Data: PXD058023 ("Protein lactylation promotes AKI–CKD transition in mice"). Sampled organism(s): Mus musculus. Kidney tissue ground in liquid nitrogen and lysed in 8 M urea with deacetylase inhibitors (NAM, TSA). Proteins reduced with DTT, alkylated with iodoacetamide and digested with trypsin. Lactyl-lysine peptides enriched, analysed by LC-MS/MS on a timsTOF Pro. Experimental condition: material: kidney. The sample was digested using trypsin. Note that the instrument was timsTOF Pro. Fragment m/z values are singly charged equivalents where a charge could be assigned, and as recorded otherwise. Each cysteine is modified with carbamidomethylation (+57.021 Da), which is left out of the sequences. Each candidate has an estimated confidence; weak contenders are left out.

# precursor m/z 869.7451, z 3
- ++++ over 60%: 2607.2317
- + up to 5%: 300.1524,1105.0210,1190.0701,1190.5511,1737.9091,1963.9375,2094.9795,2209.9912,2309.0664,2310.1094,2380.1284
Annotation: 1963.9375 -> y16+, 2094.9795 -> y17+ +M, 1105.0210 -> y18++ +N, 1190.0701 -> y20++ +AV, 300.1524 -> b3+ +VEA, 2607.2317 -> p+
Sequence: VEAVNMAEGIIHDTETK[hydroxyisobutyryl]MEEFK (confidence 0.30)